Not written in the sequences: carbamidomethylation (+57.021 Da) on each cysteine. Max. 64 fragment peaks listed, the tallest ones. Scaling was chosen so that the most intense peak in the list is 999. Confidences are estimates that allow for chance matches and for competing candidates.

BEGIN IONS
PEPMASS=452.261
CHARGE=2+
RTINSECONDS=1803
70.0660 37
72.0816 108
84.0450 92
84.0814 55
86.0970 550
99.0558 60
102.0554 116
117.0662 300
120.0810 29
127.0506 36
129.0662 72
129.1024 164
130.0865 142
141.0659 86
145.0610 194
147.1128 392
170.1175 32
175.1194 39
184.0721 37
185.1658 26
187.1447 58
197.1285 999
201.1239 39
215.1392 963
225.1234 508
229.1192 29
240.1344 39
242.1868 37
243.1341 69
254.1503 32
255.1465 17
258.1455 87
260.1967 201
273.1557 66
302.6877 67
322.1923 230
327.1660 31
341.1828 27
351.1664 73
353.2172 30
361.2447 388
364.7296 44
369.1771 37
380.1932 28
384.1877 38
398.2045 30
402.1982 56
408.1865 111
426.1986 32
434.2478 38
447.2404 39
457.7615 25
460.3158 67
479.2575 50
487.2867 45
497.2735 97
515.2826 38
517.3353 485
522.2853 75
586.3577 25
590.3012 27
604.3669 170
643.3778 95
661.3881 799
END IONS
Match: ELGSGVTLK
Confidence in the match: very high, 99%
Alternative assignments: none
Molecular formula: C39H70N10O14; Monoisotopic mass: 902.5073 Da; Share of listed intensity explained: 72%; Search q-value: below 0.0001; Organism: Frankia alni; Observed mass: 902.507 Da
Annotated peaks:
- 72.08: Imm-V
- 84.05: Imm-E-18
- 84.08: Imm-K-17
- 86.10: Imm-L/I
- 102.06: a1
- 117.07: internal-GS-28
- 127.05: internal-GS-18
- 129.10: y1-18
- 130.09: y1-17
- 145.06: internal-GS
- 147.11: y1
- 201.12: internal-VT
- 215.14: a2
- 225.12: b2-18
- 240.13: internal-LGS-18
- 242.19: y2-18
- 243.13: b2
- 258.15: internal-LGS
- 260.20: y2
- 302.69: y6^2+
- 322.19: y7-18^2+
- 361.24: y3
- 369.18: b4-18
- 426.20: b5-18
- 460.32: y4
- 517.34: y5
- 586.36: y6-18
- 604.37: y6
- 643.38: y7-18
- 661.39: y7

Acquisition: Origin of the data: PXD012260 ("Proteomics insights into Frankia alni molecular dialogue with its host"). Biological source: Frankia alni ACN14a. Sample details: strain: ACN14a. Protease for the digest: trypsin. MS used: Q Exactive.